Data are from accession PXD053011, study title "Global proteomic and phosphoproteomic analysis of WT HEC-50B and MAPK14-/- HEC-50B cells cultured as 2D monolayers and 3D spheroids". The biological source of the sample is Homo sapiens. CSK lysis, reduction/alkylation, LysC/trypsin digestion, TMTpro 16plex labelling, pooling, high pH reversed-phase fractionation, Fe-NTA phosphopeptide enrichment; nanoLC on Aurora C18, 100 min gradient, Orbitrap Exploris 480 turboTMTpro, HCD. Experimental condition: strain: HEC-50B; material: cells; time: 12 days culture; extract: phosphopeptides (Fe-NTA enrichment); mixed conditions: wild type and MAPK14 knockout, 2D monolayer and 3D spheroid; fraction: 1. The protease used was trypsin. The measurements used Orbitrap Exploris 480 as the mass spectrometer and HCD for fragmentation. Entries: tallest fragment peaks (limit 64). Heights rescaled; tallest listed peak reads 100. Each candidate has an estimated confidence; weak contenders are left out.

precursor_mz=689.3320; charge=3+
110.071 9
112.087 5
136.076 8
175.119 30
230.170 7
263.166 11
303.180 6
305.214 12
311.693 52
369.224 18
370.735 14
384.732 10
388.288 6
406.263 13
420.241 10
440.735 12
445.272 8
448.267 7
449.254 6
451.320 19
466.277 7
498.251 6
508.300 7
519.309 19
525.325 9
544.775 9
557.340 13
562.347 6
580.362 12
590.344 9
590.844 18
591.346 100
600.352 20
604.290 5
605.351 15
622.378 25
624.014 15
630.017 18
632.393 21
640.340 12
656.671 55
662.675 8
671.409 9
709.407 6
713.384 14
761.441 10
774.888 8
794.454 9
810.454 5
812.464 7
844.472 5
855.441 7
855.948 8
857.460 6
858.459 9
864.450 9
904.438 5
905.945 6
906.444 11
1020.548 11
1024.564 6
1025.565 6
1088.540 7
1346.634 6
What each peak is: 175.119 y1; 525.325 y4; 263.166 y4 2+; 622.378 y5; 311.693 y5 2+; 440.735 y7 2+; 498.251 y8 2+; 420.241 b1; 519.309 b2; 632.393 b3; 761.441 b4; 508.300 y4-NH3; 605.351 y5-NH3; 303.180 y5-NH3 2+; 604.290 y10-H3PO4 2+; 774.888 y13-H3PO4 2+; 844.472 b5-H3PO4; 1088.540 b7-H3PO4; 1346.634 b9-H3PO4; 656.671 precursor-H3PO4 3+; 448.267 PPPR internal; 112.087 immonium R-NH3; 305.214 tag ion
Possible identities:
  [+304.2071]-DVLET[+79.9663]EDEEPPPRR, very high, 99%
Calculated monoisotopic mass: 2064.9690 Da
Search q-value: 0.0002
Taxon: Homo sapiens
Neutral mass: 2064.974 Da
Order taken from the database: T5-E6, P11-R13